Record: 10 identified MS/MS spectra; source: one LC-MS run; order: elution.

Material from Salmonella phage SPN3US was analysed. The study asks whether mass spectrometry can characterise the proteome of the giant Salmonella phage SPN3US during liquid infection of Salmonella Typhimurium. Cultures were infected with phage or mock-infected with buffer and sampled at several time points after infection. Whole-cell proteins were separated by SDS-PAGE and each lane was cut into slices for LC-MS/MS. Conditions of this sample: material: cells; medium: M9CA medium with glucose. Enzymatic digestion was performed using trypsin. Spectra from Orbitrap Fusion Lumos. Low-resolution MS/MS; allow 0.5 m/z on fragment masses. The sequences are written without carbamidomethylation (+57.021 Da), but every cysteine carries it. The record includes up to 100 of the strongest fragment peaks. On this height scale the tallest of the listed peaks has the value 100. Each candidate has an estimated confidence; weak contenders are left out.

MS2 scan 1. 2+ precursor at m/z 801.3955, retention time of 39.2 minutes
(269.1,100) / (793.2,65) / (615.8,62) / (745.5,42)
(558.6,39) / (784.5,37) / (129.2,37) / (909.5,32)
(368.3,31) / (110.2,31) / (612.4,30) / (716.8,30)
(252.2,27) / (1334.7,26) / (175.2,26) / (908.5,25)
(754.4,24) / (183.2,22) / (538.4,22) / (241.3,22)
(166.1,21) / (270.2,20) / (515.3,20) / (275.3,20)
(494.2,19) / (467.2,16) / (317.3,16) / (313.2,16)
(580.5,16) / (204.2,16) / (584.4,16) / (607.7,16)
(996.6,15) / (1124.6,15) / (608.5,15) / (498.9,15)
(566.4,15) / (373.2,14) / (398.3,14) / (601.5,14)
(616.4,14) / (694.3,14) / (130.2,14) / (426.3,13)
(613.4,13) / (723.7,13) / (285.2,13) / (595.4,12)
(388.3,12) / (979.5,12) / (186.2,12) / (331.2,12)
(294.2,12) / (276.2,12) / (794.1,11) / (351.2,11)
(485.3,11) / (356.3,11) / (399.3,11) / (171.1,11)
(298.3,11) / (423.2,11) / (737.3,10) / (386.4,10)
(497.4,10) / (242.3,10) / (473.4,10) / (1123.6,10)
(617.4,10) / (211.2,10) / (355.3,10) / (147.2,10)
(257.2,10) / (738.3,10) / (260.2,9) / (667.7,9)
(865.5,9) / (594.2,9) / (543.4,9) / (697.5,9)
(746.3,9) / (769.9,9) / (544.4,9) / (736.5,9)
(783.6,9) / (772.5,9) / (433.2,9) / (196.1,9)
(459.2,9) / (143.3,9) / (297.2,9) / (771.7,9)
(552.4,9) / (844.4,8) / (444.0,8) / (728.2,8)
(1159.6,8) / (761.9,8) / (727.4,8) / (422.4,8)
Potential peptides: {"MHPISGAPAQPPGEGR": "99%"}
Modified residues: none | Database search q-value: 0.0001
Fragment assignments: imm(H) 110.2, y1 175.2, b2 269.1, y5 515.3, a5 538.4, b5 566.4, y6 612.4, y6 M+1 613.4, b7 694.3, y9 908.5, y10 979.5, y12 1123.6

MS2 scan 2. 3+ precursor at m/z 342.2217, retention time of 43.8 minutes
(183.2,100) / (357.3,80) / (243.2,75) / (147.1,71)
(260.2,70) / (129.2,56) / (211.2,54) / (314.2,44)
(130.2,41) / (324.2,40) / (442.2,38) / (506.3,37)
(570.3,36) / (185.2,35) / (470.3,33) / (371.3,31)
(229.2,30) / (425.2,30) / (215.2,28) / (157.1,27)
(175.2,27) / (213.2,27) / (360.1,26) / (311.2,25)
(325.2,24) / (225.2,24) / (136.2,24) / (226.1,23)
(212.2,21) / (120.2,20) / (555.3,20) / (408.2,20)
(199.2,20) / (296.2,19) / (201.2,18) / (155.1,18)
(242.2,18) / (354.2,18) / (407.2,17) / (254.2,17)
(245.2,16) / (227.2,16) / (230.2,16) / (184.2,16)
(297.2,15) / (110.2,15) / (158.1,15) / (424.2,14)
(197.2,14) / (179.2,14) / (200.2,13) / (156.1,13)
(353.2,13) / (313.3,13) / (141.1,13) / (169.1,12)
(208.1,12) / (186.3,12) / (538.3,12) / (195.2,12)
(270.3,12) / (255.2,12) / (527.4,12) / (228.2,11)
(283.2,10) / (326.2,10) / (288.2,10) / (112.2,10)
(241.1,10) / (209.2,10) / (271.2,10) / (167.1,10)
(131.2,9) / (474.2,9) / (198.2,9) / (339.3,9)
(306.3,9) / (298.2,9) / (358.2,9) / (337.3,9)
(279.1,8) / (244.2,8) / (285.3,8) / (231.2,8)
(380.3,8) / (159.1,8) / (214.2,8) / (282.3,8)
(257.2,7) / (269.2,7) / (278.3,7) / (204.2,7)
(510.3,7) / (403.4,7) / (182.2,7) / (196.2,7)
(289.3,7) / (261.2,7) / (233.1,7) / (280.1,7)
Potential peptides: {"KNQAILPLK": "99%"}
Modified residues: none | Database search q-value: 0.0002
Fragment assignments: y1-H2O 129.2, y1 147.1, a2 215.2, b2-H2O 225.2, b2 243.2, y2 260.2, b5-H2O^2 269.2, b5^2 278.3, y3-H2O 339.3, b3-H2O 353.2, y3 357.3, y3 M+1 358.2, b3 371.3, b4 442.2, y4 470.3, b5 555.3

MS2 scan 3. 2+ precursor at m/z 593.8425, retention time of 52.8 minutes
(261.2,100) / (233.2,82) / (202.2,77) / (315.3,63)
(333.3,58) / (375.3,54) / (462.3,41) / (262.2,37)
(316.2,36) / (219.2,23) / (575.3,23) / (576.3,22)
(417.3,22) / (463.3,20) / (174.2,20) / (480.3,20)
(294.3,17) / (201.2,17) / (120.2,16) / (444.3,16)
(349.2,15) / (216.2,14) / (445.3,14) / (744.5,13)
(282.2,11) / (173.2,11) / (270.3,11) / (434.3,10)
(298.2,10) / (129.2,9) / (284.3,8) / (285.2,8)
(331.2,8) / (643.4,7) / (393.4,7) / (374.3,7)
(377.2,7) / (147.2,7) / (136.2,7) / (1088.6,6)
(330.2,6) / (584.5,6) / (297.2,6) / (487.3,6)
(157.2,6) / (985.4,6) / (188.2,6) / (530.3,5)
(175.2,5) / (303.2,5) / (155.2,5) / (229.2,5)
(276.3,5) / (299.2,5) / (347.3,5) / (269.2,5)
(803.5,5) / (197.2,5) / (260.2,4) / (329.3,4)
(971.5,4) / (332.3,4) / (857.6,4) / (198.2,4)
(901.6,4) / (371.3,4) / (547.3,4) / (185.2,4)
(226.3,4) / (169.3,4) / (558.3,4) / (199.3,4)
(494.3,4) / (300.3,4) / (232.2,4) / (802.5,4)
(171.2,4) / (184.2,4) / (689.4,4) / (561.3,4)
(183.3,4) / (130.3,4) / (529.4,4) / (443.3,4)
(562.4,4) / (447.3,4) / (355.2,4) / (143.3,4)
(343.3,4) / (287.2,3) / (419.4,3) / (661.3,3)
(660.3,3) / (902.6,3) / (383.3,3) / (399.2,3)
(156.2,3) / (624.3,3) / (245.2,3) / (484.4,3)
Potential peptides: {"NTNITGVIINK": "90%"}
Modified residues: none | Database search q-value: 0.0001
Fragment assignments: y1-H2O 129.2, y1 147.2, a2 188.2, b2 216.2, y2 261.2, b3 330.2, y3 374.3, b4 443.3, y4 487.3, y6 643.4, y7 744.5, y8 857.6, y9 971.5

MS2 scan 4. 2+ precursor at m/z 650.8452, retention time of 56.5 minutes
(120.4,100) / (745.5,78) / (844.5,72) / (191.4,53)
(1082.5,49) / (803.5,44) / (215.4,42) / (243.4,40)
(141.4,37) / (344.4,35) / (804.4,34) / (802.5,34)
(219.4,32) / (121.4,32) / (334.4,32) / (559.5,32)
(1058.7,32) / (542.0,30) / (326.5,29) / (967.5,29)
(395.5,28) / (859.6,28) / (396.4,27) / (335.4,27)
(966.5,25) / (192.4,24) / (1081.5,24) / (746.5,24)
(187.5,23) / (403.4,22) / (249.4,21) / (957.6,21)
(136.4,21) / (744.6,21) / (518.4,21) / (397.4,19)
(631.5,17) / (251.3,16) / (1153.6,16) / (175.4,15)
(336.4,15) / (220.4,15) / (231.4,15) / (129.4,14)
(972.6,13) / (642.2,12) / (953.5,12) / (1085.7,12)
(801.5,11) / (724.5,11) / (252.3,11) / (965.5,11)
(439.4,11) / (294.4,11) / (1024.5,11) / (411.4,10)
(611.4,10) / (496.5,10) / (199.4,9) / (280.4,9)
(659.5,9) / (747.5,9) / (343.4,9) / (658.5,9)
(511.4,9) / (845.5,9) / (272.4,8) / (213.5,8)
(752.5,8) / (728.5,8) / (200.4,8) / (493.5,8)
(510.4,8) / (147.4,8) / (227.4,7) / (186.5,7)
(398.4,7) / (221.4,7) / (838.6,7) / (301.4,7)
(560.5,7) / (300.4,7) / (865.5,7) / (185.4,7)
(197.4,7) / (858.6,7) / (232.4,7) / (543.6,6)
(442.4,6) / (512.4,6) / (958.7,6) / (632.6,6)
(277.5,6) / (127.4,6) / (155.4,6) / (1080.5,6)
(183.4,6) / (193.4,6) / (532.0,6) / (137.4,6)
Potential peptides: {"LETIVNLDNNR": "99%"}
Modified residues: none | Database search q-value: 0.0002
Fragment assignments: y1 175.4, b2 243.4, b3 344.4, y3 403.4, b4-H2O 439.4, y4 518.4, y5 631.5, y5 M+1 632.6, prec-H2O^2 642.2, y6-NH3 728.5, y6 745.5, y6 M+1 746.5, y7 844.5, y7 M+1 845.5, y8 957.6, y8 M+1 958.7, y9 1058.7

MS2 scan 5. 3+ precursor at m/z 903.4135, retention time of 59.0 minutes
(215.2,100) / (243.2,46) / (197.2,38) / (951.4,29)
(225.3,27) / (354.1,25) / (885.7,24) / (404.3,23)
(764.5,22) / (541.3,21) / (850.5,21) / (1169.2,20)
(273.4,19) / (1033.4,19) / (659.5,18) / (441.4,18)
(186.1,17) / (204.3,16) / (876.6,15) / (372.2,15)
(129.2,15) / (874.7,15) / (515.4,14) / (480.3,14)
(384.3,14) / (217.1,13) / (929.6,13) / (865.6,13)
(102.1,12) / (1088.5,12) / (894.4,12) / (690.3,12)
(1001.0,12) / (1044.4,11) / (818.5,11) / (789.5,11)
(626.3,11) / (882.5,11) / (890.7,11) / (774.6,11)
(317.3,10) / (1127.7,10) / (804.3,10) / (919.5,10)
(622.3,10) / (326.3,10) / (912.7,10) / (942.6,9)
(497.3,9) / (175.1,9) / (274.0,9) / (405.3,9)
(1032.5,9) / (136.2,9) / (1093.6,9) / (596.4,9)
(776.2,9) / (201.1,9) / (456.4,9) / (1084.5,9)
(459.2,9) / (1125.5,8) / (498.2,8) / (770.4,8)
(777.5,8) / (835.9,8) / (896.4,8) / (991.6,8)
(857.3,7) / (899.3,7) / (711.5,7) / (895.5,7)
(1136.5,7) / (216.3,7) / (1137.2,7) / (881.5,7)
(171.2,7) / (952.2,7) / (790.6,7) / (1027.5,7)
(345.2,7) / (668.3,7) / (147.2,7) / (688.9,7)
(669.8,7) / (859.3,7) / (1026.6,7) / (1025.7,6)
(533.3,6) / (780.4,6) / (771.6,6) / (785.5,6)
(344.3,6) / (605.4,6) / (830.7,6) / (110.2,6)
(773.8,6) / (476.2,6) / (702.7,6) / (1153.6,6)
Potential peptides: {"ELESGQYSDGDKHAFDQM[Oxidation]LHSLGK": "99%"}
Modified residues: oxidation on M18 | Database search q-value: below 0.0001
Fragment assignments: a1 102.1, imm(H) 110.2, y1-H2O 129.2, imm(Y) 136.2, y1 147.2, y2 204.3, a2 215.2, b2 243.2, y3 317.3, a3 344.3, b3 372.2, y4 404.3, b4 459.2, y5 541.3, y10^2 596.4, b6-H2O 626.3, y13^2 764.5, y15^2 850.5, b16-H2O^2 881.5, b16^2 890.7, b8 894.4, b8 M+1 895.5, y8 929.6, y17^2 951.4, y9-H2O 1026.6, y9-NH3 1027.5, y9 1044.4, b19^2 1084.5, y20^2 1125.5, y21^2 1169.2

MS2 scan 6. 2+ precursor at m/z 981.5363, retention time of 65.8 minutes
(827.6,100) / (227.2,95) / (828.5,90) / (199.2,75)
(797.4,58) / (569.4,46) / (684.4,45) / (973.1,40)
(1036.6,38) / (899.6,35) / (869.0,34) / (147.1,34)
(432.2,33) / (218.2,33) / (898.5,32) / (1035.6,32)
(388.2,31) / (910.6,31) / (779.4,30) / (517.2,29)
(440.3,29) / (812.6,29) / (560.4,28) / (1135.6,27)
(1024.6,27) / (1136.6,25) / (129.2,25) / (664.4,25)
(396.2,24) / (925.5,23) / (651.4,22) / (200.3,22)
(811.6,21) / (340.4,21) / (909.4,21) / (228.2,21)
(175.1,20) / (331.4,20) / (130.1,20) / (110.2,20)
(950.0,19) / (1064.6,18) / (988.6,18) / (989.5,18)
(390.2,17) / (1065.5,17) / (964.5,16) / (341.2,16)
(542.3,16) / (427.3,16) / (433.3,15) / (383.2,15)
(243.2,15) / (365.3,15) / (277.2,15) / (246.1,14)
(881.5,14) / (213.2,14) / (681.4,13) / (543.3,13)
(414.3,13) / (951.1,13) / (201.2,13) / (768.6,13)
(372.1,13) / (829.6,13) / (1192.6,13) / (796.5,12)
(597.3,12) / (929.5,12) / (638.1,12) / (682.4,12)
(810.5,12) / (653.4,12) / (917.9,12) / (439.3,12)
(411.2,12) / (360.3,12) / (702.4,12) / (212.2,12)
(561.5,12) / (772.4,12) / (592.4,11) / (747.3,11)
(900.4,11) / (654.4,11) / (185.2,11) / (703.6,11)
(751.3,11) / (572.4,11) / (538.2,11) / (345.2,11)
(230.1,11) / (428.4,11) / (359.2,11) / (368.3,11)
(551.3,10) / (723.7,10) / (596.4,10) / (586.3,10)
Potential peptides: {"ILLSNDDGVHAPGIQTLAK": "99%"}
Modified residues: none | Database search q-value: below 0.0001
Fragment assignments: imm(H) 110.2, y1-H2O 129.2, y1 147.1, a2 199.2, y2 218.2, b2 227.2, y3 331.4, b3 340.4, y4-H2O 414.3, b4 427.3, y4 432.2, y5 560.4, y5 M+1 561.5, y12^2 596.4, y15^2 768.6, y8-NH3 or b8-H2O 810.5, y8 827.6, y9-NH3 881.5, y9 898.5, y10 1035.6, b10 1064.6, b11 1135.6

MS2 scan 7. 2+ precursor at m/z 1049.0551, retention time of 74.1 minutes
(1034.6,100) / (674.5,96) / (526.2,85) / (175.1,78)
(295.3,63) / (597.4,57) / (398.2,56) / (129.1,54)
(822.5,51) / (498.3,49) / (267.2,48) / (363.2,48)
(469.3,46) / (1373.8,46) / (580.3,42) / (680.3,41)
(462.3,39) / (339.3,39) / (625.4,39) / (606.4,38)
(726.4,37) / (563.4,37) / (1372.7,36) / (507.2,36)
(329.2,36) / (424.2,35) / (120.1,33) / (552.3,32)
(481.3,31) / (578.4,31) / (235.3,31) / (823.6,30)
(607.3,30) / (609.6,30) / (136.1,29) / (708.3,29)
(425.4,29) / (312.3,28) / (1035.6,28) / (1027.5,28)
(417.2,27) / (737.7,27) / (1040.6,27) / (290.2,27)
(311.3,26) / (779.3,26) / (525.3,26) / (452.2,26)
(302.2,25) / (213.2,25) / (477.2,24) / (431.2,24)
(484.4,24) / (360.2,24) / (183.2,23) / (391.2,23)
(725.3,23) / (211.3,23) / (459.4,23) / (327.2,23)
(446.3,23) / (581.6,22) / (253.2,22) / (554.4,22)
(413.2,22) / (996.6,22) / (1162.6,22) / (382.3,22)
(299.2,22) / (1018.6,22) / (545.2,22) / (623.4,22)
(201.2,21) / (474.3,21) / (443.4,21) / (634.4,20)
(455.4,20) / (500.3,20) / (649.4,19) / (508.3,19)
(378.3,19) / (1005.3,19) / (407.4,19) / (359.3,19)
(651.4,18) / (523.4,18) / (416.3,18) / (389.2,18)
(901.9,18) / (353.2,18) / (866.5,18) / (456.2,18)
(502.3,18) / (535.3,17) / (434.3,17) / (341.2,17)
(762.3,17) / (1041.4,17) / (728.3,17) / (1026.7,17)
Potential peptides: {"FFETVTPIKPDATFVTQR": "99%"}
Modified residues: none | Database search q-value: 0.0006
Fragment assignments: y1 175.1, a2 267.2, b2 295.3, b3 424.2, b4-H2O 507.2, b4 525.3, b5-H2O 606.4, b6 725.3, y13^2 737.7, y7 or b7 822.5, y9 1034.6, y9 M+1 1035.6, y10 1162.6, y12 1372.7

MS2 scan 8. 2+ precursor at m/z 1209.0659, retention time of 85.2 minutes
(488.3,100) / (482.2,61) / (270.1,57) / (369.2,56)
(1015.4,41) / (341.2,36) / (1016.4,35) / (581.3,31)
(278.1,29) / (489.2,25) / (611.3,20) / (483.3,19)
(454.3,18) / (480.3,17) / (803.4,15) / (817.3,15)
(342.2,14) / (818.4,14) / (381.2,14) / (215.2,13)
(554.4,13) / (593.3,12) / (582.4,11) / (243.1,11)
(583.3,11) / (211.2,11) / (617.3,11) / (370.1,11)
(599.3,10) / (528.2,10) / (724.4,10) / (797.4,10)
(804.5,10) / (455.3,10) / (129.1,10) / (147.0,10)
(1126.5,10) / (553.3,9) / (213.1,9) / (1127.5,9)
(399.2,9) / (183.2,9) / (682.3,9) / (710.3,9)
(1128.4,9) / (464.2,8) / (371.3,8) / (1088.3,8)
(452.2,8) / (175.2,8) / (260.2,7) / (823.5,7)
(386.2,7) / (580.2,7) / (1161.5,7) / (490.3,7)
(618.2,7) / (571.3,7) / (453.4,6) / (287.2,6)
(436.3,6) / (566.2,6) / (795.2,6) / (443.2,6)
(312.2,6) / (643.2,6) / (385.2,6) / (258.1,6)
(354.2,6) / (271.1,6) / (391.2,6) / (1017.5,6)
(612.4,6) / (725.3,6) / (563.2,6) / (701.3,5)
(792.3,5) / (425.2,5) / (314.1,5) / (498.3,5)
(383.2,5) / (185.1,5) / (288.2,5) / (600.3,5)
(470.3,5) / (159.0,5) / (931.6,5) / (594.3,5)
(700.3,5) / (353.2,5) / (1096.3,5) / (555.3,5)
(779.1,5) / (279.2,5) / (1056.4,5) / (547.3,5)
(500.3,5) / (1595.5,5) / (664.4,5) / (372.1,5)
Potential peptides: {"IEPGDVLVTDM[Oxidation]TDPDWEPIMK": "99%"}
Modified residues: oxidation on M11 | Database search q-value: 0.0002
Fragment assignments: y1-H2O 129.1, y1 147.0, imm(W) 159.0, a2 215.2, b2 243.1, y2-H2O 260.2, y2 278.1, a3 312.2, a4 369.2, y3 391.2, y4-H2O 470.3, y4 488.3, y4 M+1 489.2, b6-H2O 593.3, y5-H2O 599.3, b6 611.3, b6 M+1 612.4, y5 617.3, b7 724.4, b7 M+1 725.3, y6 803.4, y6 M+1 804.5, b8 823.5, y8 1015.4

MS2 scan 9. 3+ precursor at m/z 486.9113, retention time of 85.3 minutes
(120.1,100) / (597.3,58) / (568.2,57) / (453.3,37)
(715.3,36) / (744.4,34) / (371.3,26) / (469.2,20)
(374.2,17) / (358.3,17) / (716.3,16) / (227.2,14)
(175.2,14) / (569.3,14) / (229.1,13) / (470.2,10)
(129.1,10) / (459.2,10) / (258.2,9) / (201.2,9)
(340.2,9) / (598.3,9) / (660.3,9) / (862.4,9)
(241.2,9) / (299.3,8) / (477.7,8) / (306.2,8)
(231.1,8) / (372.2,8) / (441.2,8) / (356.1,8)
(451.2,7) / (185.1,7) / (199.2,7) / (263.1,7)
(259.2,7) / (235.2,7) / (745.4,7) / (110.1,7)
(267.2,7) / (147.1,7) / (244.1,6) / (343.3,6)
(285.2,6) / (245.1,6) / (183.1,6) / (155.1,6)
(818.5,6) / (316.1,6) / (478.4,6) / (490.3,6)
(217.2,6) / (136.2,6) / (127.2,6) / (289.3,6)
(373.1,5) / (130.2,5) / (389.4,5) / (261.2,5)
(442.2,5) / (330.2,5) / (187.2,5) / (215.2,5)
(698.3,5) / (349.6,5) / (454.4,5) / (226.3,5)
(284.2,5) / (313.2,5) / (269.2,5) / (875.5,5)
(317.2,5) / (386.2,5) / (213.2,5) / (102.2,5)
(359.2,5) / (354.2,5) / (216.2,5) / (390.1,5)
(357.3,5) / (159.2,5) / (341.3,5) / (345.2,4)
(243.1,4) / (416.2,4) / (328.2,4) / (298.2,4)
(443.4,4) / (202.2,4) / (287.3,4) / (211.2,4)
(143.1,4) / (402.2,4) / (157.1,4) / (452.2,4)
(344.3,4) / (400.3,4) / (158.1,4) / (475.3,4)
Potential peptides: {"TRIPEFFDFMR": "99%"}
Modified residues: none | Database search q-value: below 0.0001
Fragment assignments: imm(F) 120.1, y1 175.2, y3^2 227.2, b2-NH3 241.2, b2 258.2, b5^2 299.3, y2 306.2, a3 343.3, b3-NH3 354.2, y5^2 358.3, b3 371.3, b3 M+1 372.2, y3 453.3, y3 M+1 454.4, y4 568.2, y4 M+1 569.3, b5 597.3, b5 M+1 598.3, y5 715.3, y5 M+1 716.3, b6 744.4, b6 M+1 745.4, y6 862.4

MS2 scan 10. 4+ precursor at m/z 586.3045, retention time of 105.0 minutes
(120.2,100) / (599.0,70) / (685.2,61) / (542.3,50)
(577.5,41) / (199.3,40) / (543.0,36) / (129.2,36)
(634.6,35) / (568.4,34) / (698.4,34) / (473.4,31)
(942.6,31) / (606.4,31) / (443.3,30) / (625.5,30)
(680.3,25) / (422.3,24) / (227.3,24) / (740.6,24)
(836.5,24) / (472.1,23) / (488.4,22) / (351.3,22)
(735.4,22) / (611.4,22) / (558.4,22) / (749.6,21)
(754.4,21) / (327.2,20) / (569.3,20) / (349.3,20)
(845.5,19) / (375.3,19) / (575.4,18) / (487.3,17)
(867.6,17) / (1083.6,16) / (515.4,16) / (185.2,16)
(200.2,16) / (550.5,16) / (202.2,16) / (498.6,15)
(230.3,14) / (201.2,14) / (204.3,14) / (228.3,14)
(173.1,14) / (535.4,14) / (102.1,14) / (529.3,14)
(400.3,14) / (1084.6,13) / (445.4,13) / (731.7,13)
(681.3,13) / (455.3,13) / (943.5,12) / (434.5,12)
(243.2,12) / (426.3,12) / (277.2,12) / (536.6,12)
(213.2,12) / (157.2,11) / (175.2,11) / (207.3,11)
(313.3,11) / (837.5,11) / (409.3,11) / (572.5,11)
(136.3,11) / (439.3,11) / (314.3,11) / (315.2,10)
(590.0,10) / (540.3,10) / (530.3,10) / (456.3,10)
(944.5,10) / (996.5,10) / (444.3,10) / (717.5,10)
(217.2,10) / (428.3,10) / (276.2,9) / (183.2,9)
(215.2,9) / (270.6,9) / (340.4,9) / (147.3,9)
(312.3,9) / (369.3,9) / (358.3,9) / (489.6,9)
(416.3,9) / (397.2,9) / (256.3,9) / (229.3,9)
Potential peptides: {"KNEAPASFETALSELEHIVTR": "99%"}
Modified residues: none | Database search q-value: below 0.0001
Fragment assignments: imm(F) 120.2, y1-H2O 157.2, y1 175.2, a2 215.2, b2 243.2, y2 276.2, y3 375.3, b4 443.3, b4 M+1 444.3, y4 488.4, y4 M+1 489.6, b5 540.3, y9^2 542.3, y10^2 599.0, b6 611.4, y5 625.5, y11^2 634.6, y12^2 685.2, b7 698.4, y13^2 749.6, y6 754.4, b8 845.5, y7 867.6, y8 996.5, y9 1083.6